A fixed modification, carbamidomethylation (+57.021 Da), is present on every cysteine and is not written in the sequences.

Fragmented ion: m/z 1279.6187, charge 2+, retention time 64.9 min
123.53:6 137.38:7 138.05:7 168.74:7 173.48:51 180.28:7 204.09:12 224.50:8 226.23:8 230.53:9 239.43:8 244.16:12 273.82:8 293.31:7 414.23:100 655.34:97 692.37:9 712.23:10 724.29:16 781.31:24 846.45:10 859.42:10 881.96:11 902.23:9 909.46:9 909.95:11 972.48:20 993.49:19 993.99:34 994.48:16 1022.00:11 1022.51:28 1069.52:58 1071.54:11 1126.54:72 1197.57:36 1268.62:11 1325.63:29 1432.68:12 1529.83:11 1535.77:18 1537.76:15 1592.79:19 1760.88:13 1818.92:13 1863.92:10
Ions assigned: 244.16 y2 +PK, 414.23 y4 +P(+15.99)G, 655.34 y7 +P(+15.99)GA, 859.42 y9 +GF, 972.48 y10 +P(+15.99), 1069.52 y11 +P, 1126.54 y12 +G, 1197.57 y13 +A, 1268.62 y14 +A, 1325.63 y15 +G, 1535.77 y17 +PL, 1592.79 y18 +G, 1760.88 y20 +PA, 909.46 y21^2+ +G, 993.49 y23^2+ +PA, 1022.00 y24^2+ +G, 1432.68 b18, 724.29 b9-NH3, 781.31 b10-NH3, 909.95 y21^2+ 13C, 993.99 y23^2+ 13C
Matches: {"GADGNTGPAGPAGPLGAAGPP(+15.99)GFP(+15.99)GAP(+15.99)GPK": "moderate, 75%", "none of these": "very weak, 25%"}

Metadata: Sample: Labeo rohita. Recorded for this sample: material: intestine tissue; treatment: vehicle (PBS injection); time: 48 hours post infection. The sample was digested using trypsin. Recorded with HCD fragmentation (instrument: Orbitrap Fusion).